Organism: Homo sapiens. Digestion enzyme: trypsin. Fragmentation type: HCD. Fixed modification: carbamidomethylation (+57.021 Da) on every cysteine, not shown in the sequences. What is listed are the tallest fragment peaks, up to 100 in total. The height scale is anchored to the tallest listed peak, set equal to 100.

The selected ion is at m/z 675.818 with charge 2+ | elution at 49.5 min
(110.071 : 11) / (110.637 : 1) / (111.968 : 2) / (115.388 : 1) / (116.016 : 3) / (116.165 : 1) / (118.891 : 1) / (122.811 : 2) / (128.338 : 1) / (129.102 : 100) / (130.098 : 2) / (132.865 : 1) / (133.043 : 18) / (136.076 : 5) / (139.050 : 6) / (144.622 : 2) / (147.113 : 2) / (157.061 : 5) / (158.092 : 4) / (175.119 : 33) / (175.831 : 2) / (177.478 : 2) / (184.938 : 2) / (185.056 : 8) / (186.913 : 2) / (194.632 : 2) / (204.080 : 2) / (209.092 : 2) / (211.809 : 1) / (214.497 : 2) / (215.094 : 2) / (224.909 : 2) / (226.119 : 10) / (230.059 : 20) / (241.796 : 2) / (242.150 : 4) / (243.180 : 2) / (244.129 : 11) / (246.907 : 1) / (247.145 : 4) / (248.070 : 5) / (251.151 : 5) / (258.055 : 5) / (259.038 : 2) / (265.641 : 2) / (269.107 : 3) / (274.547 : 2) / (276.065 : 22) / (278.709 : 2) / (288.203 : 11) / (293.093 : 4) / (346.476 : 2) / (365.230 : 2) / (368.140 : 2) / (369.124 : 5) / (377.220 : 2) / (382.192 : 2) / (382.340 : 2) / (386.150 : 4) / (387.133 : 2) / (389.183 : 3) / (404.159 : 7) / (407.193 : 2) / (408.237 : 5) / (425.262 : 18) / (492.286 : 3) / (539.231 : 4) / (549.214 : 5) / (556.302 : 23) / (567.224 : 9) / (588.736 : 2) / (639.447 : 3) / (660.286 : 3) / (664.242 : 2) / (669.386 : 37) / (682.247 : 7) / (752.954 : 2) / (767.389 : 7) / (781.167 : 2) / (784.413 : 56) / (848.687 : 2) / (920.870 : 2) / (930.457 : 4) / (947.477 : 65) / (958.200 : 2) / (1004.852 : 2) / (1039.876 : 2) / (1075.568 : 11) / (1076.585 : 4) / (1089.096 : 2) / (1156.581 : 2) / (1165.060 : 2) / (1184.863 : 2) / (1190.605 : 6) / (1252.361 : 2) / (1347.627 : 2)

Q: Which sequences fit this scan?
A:
#1 CDKYDIMHLR	almost certain, 99%

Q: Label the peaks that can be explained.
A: 175.119: y1+, 288.203: y2+, 425.262: y3+, 556.302: y4+, 669.386: y5+, 784.413: y6+, 947.477: y7+, 1075.568: y8+, 1190.605: y9+, 276.065: b2+, 404.159: b3+, 567.224: b4+, 682.247: b5+, 158.092: y1-NH3+, 408.237: y3-NH3+, 767.389: y6-NH3+, 930.457: y7-NH3+, 258.055: b2-H2O+, 386.150: b3-H2O+, 387.133: b3-NH3+, 549.214: b4-H2O+, 664.242: b5-H2O+, 133.043: a1+, 248.070: a2+, 539.231: a4+, 244.129: DK internal, 251.151: HL internal, 269.107: MH internal, 382.192: IMH internal, 407.193: DKY internal, 110.071: H immonium, 136.076: Y immonium

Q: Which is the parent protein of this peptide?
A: NADH dehydrogenase [ubiquinone] 1 alpha subcomplex subunit 9, mitochondrial (NDUFA9, Q16795), residues 86 to 95.

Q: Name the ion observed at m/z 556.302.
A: Ion: y4+. m/z: 556.302. Corresponds to the last 4 residues (MHLR), charge 1+.

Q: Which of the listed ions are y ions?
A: y1, y2, y3, y4, y5, y6, y7, y8 and y9.

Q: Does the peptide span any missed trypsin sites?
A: 1 left uncut: after K3.